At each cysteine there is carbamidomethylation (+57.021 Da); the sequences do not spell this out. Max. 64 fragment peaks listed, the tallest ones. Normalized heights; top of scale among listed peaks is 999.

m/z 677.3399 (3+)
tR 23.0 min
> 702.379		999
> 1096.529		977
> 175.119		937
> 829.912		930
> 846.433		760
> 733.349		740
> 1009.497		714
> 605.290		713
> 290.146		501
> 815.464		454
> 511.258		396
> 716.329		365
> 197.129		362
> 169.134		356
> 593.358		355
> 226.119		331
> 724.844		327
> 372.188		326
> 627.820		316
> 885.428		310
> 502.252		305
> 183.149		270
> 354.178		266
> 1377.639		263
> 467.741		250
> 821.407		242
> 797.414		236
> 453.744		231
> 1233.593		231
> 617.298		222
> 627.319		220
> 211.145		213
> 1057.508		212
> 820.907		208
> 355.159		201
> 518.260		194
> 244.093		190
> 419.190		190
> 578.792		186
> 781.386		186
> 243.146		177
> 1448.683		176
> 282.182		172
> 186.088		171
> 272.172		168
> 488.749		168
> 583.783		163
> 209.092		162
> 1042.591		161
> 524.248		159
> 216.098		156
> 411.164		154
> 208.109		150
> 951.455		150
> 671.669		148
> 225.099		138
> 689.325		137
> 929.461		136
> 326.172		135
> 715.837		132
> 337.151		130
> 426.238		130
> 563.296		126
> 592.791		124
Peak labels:
m/z 175.12: y(1) +R
m/z 290.15: y(2) +D
m/z 419.19: y(3) +E
m/z 518.26: y(4) +V
m/z 605.29: y(5) +S
m/z 733.35: y(6) +Q
m/z 846.43: y(7) +L
m/z 1009.50: y(8) +Y
m/z 1096.53: y(9) +S
m/z 1233.59: y(10) +H
m/z 617.30: y(10)(2+)
m/z 1377.64: y(12) +GS
m/z 689.33: y(12)(2+)
m/z 1448.68: y(13) +A
m/z 724.84: y(13)(2+)
m/z 781.39: y(14)(2+) +L
m/z 829.91: y(15)(2+) +P
m/z 951.46: y(17)(2+) +NE
m/z 243.15: b(2) +KN
m/z 372.19: b(3) +E
m/z 797.41: b(8)
m/z 467.74: b(9)(2+) +H
m/z 511.26: b(10)(2+) +S
m/z 592.79: b(11)(2+) +Y
m/z 716.33: y(6)-17
m/z 715.84: y(13)-18(2+)
m/z 820.91: y(15)-18(2+)
m/z 821.41: y(15)-17(2+)
m/z 885.43: y(16)-18(2+)
m/z 226.12: b(2)-17
m/z 354.18: b(3)-18
m/z 355.16: b(3)-17
m/z 502.25: b(10)-18(2+)
m/z 583.78: b(11)-18(2+)
m/z 183.15: int(PL-28)
m/z 211.15: int(PL)
m/z 216.10: int(QS)
m/z 225.10: int(SH)
m/z 244.09: int(NE)
m/z 282.18: int(PLA)
m/z 426.24: int(PLAGS)
m/z 563.30: int(PLAGSH)
Plausible peptides:
#1 KNEPLAGSHSYLQSVEDR [99%]
Formula: C86H136N26O31 | Precursor error: +5.6 ppm | Intensity explained: 71% | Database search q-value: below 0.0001 | Residues whose order the peaks leave open: G7-S8

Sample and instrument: Digestion: trypsin. The instrument was Q Exactive HF.